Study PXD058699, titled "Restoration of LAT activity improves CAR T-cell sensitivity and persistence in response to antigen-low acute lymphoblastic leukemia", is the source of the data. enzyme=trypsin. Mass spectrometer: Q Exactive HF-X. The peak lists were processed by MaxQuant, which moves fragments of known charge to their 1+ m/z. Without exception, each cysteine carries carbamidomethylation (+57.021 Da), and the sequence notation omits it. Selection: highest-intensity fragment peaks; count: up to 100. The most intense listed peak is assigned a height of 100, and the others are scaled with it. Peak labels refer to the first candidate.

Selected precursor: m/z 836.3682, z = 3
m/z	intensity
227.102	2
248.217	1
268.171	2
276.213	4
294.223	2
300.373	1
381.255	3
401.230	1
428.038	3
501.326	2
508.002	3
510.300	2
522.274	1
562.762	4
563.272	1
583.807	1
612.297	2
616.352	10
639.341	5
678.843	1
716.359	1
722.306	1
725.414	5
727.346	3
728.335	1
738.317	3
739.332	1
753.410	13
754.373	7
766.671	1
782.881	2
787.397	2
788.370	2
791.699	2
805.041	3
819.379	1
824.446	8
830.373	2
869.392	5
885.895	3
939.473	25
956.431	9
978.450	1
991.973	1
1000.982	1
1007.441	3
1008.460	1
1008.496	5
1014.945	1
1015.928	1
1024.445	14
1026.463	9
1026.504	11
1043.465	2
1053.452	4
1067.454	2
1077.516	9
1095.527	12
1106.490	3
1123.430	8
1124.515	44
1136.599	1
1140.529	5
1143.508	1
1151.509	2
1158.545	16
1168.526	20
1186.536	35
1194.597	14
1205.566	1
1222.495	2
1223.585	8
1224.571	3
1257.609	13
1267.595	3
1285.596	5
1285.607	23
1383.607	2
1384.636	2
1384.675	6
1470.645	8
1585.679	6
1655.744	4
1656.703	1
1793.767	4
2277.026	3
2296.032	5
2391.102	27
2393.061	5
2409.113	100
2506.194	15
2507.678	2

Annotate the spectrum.
y2 +SR[+6.0201] (268.171), y3 +L (381.255), y4 +E (510.300), y5 +E (639.341), y6 +D (754.373), y7 +D (869.392), y8 +S (956.431), y9 +S[+79.9663] (1123.430), y10 +V (1222.495), b2 +R[+6.0201]L (276.213), b4 +PQ (501.326), b5 +D (616.352), b6 +H (753.410), b7 +A (824.446), b8 +D (939.473), b9 +S (1026.504), b10 +C (1186.536), b11 +V (1285.607), b12 +V (1384.675), y10-H3PO4 (1124.515), y10-H3PO4^2 (562.762), y11-H3PO4 (1223.585), y11-H3PO4^2 (612.297), y12-H3PO4 (1383.607), y13-H3PO4 (1470.645), y14-H3PO4 (1585.679), y15-H3PO4 (1656.703), y16-H3PO4 (1793.767), y19-H3PO4^2 (1067.454), b9-H2O (1008.496), b10-H2O (1168.526), b11-H2O (1267.595), b13-H3PO4^2 (727.346), b15-H3PO4 (1655.744), b16-H3PO4^2 (885.895), b18-H3PO4^2 (1014.945), a2 (248.217), a6 (725.414), a10 (1158.545), a11 (1257.609), precursor-H2O^3 (830.373)

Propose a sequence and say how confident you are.
R[+6.0201]LPQDHADSCVVS[+79.9663]SDDEELSR[+6.0201] [confident]

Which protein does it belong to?
E3 ubiquitin-protein ligase RNF4 (RNF4, P78317), residues 82 to 102.

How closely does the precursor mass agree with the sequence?
-0.3 ppm, based on a calculated m/z of 836.3684.

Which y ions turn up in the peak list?
y2, y3, y4, y5, y6, y7, y8, y9 and y10.

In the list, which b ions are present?
b2, b4, b5, b6, b7, b8, b9, b10, b11 and b12.